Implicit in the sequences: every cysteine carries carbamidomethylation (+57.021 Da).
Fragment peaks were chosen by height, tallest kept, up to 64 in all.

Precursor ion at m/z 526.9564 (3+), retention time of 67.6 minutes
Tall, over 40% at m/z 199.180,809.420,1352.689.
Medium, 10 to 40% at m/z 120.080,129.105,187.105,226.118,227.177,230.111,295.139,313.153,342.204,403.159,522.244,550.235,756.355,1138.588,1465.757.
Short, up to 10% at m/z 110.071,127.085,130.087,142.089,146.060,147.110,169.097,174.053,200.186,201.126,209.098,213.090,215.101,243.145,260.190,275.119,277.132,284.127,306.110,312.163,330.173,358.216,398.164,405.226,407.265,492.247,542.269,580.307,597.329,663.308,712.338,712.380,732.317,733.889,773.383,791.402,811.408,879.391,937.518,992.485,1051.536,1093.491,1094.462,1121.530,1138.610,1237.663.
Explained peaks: imm F at 120.080, y1-NH3 at 130.087, y1 at 147.110, a2 at 199.180, a2 isotope at 200.186, internal DV at 215.101, b2 at 227.177, internal NK at 243.145, internal DW(kyn) at 306.110, b3 at 342.204, internal PDW(kyn) at 403.159, y3 at 407.265, y4-NH3 at 580.307, y4 at 597.329, y5 at 712.380, y6-H2O at 791.402, y6 at 809.420, y7 at 937.518, y8 at 1051.536, y9 at 1138.588, y10 at 1237.663, y11 at 1352.689, y12 at 1465.757
Best candidate: LIDVSNKPDW(kyn)FLK
How sure: 0.90
Alternative assignments: n/a
Molecular formula: C74H115N17O21
Precursor mass error: +1.3 ppm
Explained intensity: 54%
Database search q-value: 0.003
Observed mass: 1577.847 Da
Residues the ladder does not order: F11-L12

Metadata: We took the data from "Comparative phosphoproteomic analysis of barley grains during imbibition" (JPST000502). Sample conditions: organism: Hordeum vulgare; strain: Golden Promise; material: embryo; extract: phosphopeptide enrichment (HAMMOC, titania). Protein cleavage by trypsin. MS used: TripleTOF 5600.